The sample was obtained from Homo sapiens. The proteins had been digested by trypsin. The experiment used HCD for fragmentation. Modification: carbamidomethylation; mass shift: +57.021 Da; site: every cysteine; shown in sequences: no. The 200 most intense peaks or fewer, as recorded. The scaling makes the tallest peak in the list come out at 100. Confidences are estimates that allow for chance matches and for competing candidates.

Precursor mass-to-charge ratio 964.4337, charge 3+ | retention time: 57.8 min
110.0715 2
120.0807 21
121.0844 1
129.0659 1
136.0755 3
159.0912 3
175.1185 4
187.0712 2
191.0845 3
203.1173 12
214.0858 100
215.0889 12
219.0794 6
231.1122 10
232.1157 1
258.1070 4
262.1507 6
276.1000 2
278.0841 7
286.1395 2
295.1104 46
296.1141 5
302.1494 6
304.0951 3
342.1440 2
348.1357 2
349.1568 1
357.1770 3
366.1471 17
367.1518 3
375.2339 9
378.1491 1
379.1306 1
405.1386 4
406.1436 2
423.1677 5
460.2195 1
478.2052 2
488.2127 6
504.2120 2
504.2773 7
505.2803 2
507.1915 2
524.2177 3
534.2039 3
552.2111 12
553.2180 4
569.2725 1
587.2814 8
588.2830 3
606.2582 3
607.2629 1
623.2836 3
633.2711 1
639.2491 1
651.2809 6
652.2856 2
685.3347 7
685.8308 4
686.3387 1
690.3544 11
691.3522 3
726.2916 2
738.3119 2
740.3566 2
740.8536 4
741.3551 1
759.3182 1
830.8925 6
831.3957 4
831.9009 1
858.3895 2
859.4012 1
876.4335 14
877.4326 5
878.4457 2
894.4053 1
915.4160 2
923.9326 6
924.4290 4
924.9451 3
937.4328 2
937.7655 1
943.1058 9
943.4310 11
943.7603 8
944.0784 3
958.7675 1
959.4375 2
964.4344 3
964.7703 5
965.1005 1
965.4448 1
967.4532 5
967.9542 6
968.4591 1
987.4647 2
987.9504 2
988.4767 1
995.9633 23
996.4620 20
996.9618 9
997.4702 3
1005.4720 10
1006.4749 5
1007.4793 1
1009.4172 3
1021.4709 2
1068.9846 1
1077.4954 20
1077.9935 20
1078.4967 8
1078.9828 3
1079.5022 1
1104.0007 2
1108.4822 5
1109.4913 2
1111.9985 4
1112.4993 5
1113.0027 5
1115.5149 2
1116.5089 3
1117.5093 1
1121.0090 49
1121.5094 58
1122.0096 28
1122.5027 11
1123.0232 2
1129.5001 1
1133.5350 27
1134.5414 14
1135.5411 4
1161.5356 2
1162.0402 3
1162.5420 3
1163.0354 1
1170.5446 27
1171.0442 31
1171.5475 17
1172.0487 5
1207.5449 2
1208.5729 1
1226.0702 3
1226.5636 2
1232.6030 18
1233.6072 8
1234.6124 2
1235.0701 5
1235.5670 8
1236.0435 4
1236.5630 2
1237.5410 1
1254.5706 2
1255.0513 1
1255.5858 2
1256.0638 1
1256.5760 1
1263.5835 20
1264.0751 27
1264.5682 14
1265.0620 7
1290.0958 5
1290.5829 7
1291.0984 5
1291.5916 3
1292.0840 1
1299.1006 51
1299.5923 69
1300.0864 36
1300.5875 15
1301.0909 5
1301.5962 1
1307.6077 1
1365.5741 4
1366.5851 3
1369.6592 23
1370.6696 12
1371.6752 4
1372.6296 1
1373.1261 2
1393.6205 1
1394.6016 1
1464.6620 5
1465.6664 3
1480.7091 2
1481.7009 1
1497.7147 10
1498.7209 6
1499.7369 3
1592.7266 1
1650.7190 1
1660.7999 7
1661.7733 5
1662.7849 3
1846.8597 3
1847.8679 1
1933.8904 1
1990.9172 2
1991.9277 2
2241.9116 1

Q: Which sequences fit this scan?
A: FM[+15.9949]AGEVSYGSWYQHVQEWWELSR
ID confidence: confident

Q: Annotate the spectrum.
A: imm. H = 110.0715, imm. F = 120.0807, imm. F iso1 = 121.0844, internal AG = 129.0659, imm. Y = 136.0755, imm. W = 159.0912, y1 = 175.1185, internal GE = 187.0712, internal M[+15.9949]A-CO = 191.0845, internal M[+15.9949]A = 219.0794, b2-CH4SO = 231.1122, b2-CH4SO iso1 = 232.1157, internal QE = 258.1070, y2 = 262.1507, internal M[+15.9949]AG = 276.1000, internal GEV = 286.1395, b2 = 295.1104, b2 iso1 = 296.1141, b3-CH4SO = 302.1494, b3-H2O = 348.1357, internal VQE = 357.1770, b3 = 366.1471, b3 iso1 = 367.1518, y3 = 375.2339, b4 = 423.1677, internal WYQ = 478.2052, b5-CH4SO = 488.2127, y4 = 504.2773, y4 iso1 = 505.2803, a5 = 524.2177, b5-H2O = 534.2039, b5 = 552.2111, b5 iso1 = 553.2180, b6-CH4SO = 587.2814, b6-CH4SO iso1 = 588.2830, a6 = 623.2836, b6-H2O = 633.2711, b6 = 651.2809, b6 iso1 = 652.2856, y10(2+) = 685.3347, y10(2+) iso1 = 685.8308, y10(2+) iso2 = 686.3387, y5 = 690.3544, y5 iso1 = 691.3522, b7 = 738.3119, y11-H2O(2+) = 740.3566, y11-NH3(2+) = 740.8536, y11-NH3(2+) iso1 = 741.3551, y12(2+) = 830.8925, y12(2+) iso1 = 831.3957, y12(2+) iso2 = 831.9009, y6 = 876.4335, y6 iso1 = 877.4326, y13-NH3(2+) = 915.4160, y13(2+) = 923.9326, y13(2+) iso1 = 924.4290, precursor-CH4SO(3+) = 943.1058, precursor(3+) = 964.4344, precursor(3+) iso1 = 964.7703, precursor(3+) iso2 = 965.1005, y14(2+) = 967.4532, y14(2+) iso1 = 967.9542, y14(2+) iso2 = 968.4591, y7-H2O = 987.4647, y7-H2O iso1 = 988.4767, y15(2+) = 995.9633, y15(2+) iso1 = 996.4620, y15(2+) iso2 = 996.9618, y15(2+) iso3 = 997.4702, y7 = 1005.4720, y7 iso1 = 1006.4749, y7 iso2 = 1007.4793, y16-NH3(2+) = 1068.9846, y16(2+) = 1077.4954, y16(2+) iso1 = 1077.9935, y16(2+) iso2 = 1078.4967, y17-H2O(2+) = 1111.9985, y17-H2O(2+) iso1 = 1112.4993, y17-H2O(2+) iso2 = 1113.0027, y8-H2O = 1115.5149, y8-NH3 = 1116.5089, y8-NH3 iso1 = 1117.5093, y17(2+) = 1121.0090, y17(2+) iso1 = 1121.5094, y17(2+) iso2 = 1122.0096, y17(2+) iso3 = 1122.5027, y8 = 1133.5350, y8 iso1 = 1134.5414, y8 iso2 = 1135.5411, y18-H2O(2+) = 1161.5356, y18-NH3(2+) = 1162.0402, y18-NH3(2+) iso1 = 1162.5420, y18-NH3(2+) iso2 = 1163.0354, y18(2+) = 1170.5446, y18(2+) iso1 = 1171.0442, y18(2+) iso2 = 1171.5475, y18(2+) iso3 = 1172.0487, y19-H2O(2+) = 1226.0702, y19-H2O(2+) iso1 = 1226.5636, y9 = 1232.6030, y9 iso1 = 1233.6072, y9 iso2 = 1234.6124, y19(2+) = 1235.0701, y19(2+) iso1 = 1235.5670, y20-H2O(2+) = 1254.5706, y20-NH3(2+) = 1255.0513, y20(2+) = 1263.5835, y20(2+) iso1 = 1264.0751, y20(2+) iso2 = 1264.5682, y20(2+) iso3 = 1265.0620, y21-H2O(2+) = 1290.0958, y21(2+) = 1299.1006, y21(2+) iso1 = 1299.5923, y21(2+) iso2 = 1300.0864, y21(2+) iso3 = 1300.5875, y10 = 1369.6592, y10 iso1 = 1370.6696, y10 iso2 = 1371.6752, y11-NH3 = 1480.7091, y11-NH3 iso1 = 1481.7009, y11 = 1497.7147, y11 iso1 = 1498.7209, y11 iso2 = 1499.7369, y12 = 1660.7999, y13 = 1846.8597, y13 iso1 = 1847.8679, y14 = 1933.8904, y15 = 1990.9172, y15 iso1 = 1991.9277

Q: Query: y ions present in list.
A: y1, y2, y3, y4, y5, y6, y7, y8, y9, y10, y11, y12, y13, y14, y15, y16, y17, y18, y19, y20 and y21.